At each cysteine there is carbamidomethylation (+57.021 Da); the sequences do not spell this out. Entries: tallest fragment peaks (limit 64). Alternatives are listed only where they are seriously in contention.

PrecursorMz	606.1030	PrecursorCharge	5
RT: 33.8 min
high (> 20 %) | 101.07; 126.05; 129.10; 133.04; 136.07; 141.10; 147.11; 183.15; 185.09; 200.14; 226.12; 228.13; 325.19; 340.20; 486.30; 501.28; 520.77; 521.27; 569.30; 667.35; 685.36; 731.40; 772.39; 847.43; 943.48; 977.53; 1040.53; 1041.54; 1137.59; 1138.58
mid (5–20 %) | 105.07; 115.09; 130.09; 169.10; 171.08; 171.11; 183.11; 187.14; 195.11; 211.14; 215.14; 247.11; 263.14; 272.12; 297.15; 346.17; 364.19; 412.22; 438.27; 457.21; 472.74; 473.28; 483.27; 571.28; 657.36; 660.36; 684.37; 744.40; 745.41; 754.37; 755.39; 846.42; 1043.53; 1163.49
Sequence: IRGSSPSSCGSSPLNITSTPPPDASSPGGKK
Probability: 90%
Formula: C125H208N38O47S; Calculated mass: 3025.4775 Da; Matched intensity: 59%; Protein: Basic helix-loop-helix ARNT-like protein 1 (BMAL1, O00327); Species: Homo sapiens; Neutral mass: 3025.479 Da; Order taken from the database: I1-S5, P6-S7, C9-S12, P13-T19, P27-K30
Peak identities: {"147.11": "y1", "486.30": "y5", "660.36": "y7", "731.40": "y8", "846.42": "y9", "943.48": "y10", "1040.53": "y11", "520.77": "y11^2", "1137.59": "y12", "569.30": "y12^2", "501.28": "b5", "685.36": "b7", "772.39": "b8", "1163.49": "b12", "129.10": "y1-H2O", "130.09": "y1-NH3", "483.27": "b5-H2O", "667.35": "b7-H2O", "754.37": "b8-H2O", "473.28": "a5", "657.36": "a7", "744.40": "a8", "272.12": "internal SSP", "325.19": "internal PLN", "340.20": "internal PGGK", "412.22": "internal SPLN", "438.27": "internal PLNI", "133.04": "immonium C(cam)", "1041.54": "y11+i"}

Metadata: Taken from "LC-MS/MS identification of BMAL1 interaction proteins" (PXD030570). Taxon: Homo sapiens. The peptides come from proteins digested with trypsin. The mass spectrometer used was Q Exactive, with HCD as the fragmentation method.